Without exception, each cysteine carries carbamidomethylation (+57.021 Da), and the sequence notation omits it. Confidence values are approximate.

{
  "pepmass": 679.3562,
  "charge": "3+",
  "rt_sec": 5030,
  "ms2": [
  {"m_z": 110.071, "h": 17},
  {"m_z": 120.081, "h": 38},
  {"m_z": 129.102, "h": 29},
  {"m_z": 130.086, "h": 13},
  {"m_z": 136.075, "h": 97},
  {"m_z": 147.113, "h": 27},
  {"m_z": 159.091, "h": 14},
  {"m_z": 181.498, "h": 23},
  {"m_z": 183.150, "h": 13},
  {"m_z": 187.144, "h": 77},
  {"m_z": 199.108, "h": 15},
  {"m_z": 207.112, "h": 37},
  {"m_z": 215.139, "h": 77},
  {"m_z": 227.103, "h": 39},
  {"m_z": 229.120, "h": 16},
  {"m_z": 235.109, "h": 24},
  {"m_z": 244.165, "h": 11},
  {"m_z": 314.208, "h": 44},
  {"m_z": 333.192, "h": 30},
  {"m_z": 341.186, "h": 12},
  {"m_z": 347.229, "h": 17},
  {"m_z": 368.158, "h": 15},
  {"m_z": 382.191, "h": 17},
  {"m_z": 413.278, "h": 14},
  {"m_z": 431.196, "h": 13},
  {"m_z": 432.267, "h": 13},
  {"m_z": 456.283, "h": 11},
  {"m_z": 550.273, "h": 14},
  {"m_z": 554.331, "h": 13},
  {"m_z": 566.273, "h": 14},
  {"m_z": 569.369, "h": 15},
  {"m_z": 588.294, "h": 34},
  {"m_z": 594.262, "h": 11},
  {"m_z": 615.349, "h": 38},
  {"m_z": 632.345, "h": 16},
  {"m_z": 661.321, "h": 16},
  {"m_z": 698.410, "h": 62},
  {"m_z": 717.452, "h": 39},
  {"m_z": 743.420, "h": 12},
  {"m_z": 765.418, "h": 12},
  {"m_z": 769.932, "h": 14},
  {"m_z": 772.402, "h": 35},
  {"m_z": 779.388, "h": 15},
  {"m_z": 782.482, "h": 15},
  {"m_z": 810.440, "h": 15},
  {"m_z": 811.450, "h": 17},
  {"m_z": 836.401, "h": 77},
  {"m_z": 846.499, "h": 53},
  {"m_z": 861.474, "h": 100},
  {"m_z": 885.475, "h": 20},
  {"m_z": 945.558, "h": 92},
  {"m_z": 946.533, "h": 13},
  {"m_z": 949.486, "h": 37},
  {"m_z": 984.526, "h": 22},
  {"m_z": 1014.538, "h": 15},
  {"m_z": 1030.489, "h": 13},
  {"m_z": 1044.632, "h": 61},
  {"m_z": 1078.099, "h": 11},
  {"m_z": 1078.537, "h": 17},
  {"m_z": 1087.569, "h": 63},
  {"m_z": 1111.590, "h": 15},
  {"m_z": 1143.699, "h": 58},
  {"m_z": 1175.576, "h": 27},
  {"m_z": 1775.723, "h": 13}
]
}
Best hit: KVDIIEYPELGM(ox)EAVWK (strong)
Modified residues: oxidation on M12
Monoisotopic mass: 2035.0336 Da
Share of listed intensity explained: 40%
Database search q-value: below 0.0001
Organism: Toxoplasma gondii
Precursor neutral mass: 2035.047 Da
Stretches of unproven order: K1-I4, E13-A14
Fragment matches: 129.102 y1-H2O, 130.086 y1-NH3, 136.075 Imm-Y, 147.113 y1, 159.091 Imm-W, 333.192 y2, 432.267 y3, 456.283 b4, 569.369 b5, 588.294 y10^2, 632.345 y5, 661.321 y11-NH3^2, 698.410 b6, 772.402 y7-CH4SO, 779.388 y6, 836.401 y7, 861.474 b7, 949.486 y8, 1078.537 y9, 1087.569 b9, 1175.576 y10

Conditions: Origin (species): Toxoplasma gondii ME49. Sample conditions: strain: ME49; extract: in-gel tryptic digest. Proteins were proteolysed with trypsin. The instrument was Orbitrap Eclipse.